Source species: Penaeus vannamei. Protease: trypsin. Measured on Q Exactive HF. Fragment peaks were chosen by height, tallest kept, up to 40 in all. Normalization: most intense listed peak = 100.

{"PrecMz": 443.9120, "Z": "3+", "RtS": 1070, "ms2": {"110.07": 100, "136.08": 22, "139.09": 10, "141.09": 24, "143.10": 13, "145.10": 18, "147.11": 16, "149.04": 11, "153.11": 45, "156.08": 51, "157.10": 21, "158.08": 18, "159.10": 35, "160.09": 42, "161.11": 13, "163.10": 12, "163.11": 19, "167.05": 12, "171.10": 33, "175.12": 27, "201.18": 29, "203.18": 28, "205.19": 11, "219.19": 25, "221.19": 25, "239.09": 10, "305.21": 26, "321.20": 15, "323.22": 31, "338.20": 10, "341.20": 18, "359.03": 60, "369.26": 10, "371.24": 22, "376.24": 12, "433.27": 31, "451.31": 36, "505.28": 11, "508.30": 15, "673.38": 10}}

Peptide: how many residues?
8 residues.

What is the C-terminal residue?
Residue: arginine (R).

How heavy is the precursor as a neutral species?
1328.714 Da, from (m/z − 1.00728) × 3.

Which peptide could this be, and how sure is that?
1. (+304.21)-QPYEHPVR [0.95]

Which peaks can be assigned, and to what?
immonium H 110.07, immonium Y 136.08, y1 175.12, y3 371.24, b1 433.27, y4 508.30

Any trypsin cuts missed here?
None present.

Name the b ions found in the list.
b1.

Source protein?
Transmembrane 9 superfamily member (C7M84_016049, A0A3R7PBH5), residues 455 to 462.

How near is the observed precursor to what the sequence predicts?
Calculated m/z: 443.9121; error: -0.2 ppm.